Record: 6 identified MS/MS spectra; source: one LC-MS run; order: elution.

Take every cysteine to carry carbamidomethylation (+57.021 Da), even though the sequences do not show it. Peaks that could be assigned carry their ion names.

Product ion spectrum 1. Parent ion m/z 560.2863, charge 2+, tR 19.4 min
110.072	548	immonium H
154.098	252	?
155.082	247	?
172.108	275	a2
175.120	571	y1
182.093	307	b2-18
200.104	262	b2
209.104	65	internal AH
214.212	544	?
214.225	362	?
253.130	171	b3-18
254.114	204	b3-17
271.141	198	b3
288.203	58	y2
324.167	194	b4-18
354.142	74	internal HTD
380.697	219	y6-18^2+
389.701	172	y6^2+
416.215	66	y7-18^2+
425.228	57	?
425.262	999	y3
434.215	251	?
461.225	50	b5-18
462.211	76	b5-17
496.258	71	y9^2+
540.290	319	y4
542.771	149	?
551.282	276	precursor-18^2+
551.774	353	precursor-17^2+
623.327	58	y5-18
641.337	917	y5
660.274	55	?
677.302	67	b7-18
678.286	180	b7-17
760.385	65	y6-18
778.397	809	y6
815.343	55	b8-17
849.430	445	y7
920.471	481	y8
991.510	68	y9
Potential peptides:
1. QAAAHTDHLR [0.99]
Error: -0.1 ppm
Residues the ladder does not order: none

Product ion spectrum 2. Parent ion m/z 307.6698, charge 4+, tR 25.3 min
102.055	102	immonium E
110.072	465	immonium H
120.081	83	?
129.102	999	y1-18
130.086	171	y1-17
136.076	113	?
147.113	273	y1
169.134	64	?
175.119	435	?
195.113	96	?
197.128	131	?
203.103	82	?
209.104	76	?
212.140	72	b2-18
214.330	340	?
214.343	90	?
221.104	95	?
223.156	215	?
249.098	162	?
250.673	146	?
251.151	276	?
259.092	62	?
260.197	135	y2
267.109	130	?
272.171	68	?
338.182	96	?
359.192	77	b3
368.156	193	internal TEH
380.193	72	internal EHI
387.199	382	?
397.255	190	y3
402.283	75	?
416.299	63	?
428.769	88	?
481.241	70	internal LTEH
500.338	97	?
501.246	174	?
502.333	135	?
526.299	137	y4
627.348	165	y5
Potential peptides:
1. TKEELTEHIK [0.99]
Error: -0.5 ppm
Residues the ladder does not order: T1-E3, E4-L5

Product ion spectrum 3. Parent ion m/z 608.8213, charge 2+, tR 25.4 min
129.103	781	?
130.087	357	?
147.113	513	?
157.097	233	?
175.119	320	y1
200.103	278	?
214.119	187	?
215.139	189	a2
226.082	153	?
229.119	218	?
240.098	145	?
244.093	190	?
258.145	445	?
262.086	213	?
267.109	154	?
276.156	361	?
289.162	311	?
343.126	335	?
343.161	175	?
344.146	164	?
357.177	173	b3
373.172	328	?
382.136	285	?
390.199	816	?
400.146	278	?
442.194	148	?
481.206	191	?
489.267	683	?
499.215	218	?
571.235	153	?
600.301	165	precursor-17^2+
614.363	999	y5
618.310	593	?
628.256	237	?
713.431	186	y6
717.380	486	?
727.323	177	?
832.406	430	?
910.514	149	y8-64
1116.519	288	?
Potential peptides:
1. IENM[Oxidation]VPVKDR [0.90]
Error: -0.1 ppm
Residues the ladder does not order: I1-N3, P6-D9

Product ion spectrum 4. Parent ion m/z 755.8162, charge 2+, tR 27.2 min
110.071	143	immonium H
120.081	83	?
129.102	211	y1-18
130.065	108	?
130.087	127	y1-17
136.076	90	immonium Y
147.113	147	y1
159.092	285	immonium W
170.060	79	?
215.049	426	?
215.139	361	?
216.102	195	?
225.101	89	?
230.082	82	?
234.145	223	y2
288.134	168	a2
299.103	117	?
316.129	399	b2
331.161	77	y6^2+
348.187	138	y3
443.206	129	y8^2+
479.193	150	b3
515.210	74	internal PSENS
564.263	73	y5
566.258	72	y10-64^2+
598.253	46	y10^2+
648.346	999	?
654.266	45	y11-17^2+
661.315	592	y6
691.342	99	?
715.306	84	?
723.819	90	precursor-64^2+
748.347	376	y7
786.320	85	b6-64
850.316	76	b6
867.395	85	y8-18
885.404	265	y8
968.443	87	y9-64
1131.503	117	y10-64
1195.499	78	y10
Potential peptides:
1. WEYM[Oxidation]HSPSENSK [0.99]
Error: -1.1 ppm
Residues the ladder does not order: W1-E2, S8-E9

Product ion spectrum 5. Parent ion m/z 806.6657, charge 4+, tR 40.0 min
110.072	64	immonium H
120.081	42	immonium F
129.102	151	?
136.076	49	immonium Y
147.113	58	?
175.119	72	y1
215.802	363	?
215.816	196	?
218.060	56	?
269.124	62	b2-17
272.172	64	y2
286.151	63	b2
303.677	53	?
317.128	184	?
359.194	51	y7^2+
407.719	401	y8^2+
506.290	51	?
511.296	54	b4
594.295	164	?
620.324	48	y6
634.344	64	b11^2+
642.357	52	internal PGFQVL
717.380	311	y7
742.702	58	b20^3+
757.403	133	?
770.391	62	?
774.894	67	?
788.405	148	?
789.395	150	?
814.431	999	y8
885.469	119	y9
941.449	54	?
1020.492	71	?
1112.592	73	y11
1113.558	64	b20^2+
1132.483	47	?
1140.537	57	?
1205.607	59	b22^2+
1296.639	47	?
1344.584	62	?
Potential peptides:
1. ERPKPGFQVLDTTPYSHSANLAPPGPGHPR [0.90]
Error: +0.4 ppm
Residues the ladder does not order: E1-R2, P3-K4, P5-D11, T12-A19, G25-H28

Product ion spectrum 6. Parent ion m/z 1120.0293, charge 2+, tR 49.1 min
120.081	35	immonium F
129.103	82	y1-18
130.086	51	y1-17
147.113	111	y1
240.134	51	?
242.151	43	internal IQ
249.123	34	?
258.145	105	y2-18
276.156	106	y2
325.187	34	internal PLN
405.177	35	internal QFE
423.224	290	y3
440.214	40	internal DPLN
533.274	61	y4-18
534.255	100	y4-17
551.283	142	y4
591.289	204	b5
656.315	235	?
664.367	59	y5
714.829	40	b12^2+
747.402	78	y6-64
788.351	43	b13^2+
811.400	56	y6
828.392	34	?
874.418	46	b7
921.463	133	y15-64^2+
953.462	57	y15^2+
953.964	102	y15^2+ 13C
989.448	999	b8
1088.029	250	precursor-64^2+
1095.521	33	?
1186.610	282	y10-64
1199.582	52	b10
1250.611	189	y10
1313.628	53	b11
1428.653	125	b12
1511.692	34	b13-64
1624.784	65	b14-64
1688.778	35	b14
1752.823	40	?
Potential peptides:
1. FADTRPWDPLNDM[Oxidation]IQFEK [0.99]
Error: +1.1 ppm
Residues the ladder does not order: F1-D3, T4-R5, P6-W7, P9-L10

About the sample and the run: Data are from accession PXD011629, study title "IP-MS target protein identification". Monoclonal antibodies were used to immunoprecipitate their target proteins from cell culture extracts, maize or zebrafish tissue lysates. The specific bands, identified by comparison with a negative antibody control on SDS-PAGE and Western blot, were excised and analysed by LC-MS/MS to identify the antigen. Conditions of this sample: material: SDS-PAGE gel band of immunoprecipitate; treatment: immunoprecipitation with monoclonal antibody; extract: antibody pull-down, in-gel digest. enzyme=trypsin. Peptides were fragmented with HCD.